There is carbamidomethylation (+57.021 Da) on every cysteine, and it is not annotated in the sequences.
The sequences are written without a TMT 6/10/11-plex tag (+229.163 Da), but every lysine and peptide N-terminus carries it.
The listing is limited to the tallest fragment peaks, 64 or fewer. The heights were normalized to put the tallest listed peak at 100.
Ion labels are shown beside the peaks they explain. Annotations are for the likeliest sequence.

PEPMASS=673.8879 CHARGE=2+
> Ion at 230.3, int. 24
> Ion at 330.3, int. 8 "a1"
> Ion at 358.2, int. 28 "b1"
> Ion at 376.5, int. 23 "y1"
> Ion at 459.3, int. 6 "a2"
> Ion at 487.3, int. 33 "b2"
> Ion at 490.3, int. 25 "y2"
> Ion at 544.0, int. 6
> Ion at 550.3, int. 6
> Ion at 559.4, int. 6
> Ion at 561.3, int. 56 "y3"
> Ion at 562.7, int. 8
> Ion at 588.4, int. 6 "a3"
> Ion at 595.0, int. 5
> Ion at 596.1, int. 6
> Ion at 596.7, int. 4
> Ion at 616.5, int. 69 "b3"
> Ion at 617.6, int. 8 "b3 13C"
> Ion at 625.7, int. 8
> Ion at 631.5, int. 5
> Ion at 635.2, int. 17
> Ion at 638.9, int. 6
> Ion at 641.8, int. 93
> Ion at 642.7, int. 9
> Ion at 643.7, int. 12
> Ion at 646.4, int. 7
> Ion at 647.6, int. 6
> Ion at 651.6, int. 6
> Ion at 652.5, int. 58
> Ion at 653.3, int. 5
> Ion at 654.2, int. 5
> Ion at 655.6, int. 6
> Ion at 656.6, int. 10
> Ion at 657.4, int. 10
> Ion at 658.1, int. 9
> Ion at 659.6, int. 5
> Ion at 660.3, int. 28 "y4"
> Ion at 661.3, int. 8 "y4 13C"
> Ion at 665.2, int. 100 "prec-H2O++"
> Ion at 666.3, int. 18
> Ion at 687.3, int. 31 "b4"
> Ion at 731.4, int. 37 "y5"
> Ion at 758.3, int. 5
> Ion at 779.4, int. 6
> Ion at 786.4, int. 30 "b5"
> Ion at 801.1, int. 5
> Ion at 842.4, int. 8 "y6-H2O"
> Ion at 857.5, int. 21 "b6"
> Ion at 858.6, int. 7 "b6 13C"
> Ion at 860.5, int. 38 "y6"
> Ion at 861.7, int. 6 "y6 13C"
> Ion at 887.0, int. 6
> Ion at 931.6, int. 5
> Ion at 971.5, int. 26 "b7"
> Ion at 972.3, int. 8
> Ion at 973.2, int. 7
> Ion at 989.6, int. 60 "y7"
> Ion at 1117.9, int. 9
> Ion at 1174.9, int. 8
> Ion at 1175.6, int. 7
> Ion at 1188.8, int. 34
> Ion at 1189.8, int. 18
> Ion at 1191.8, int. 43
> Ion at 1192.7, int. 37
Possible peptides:
1. QEEAVANK (secure, 99%)
Formula: C52[13C]8H101N13[15N]2O19; Monoisotopic mass: 1345.7607 Da; Cleavages seen: 7 of 7; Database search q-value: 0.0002; Measured neutral mass: 1345.761 Da; Residues the ladder does not order: none

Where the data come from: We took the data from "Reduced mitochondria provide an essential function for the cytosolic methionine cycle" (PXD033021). Organism of origin: Paratrimastix pyriformis. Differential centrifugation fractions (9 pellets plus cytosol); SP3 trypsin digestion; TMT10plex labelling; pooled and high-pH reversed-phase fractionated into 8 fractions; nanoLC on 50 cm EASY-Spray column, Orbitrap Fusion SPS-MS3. Experimental condition: material: cells; tmt channels: differential centrifugation subcellular fractions (LOPIT). enzyme=trypsin. Spectra were recorded on Orbitrap Fusion using CID fragmentation. Fragments were measured at unit resolution, so match them within 0.5 m/z.